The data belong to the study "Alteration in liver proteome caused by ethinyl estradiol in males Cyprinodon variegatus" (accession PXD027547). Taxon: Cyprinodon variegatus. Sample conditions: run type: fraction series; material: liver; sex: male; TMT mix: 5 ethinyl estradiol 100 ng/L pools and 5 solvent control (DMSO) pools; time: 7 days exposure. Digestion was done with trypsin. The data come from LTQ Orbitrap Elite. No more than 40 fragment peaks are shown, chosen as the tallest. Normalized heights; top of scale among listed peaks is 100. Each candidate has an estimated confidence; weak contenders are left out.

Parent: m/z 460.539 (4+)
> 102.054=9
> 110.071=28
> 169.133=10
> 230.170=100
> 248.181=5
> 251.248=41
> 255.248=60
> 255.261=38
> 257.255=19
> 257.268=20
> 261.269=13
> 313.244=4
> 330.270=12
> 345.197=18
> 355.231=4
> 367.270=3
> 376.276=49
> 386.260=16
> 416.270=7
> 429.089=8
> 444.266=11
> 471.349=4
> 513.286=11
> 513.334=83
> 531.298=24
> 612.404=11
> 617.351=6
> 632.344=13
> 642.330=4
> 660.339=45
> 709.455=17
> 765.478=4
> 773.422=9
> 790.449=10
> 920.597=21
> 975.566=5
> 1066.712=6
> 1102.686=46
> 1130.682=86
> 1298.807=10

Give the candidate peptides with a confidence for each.
[TMT6plex]-DVSELK[TMT6plex]PVHK[TMT6plex]
Confidence: 0.99
Other candidates: -

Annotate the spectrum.
102.054	E immonium
110.071	H immonium
230.170	tag ion
345.197	b1
355.231	y4^2+
376.276	y1
416.270	a2
444.266	b2
471.349	internal-LK[TMT6plex]
513.286	b3-H2O
513.334	y2
531.298	b3
612.404	y3
632.344	a4
642.330	b4-H2O
660.339	b4
709.455	y4
773.422	b5
1066.712	y5
1102.686	a6
1130.682	b6

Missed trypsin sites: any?
No.

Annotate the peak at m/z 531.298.
The peak at m/z 531.298 comes from b3, that is, the first 3 residues (DVS), charge 1+.

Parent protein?
Plectin b (A0A3Q2CZF4), residues 4282 to 4291 (shared; other genes: 6).

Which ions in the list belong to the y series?
y1, y2, y3, y4 and y5.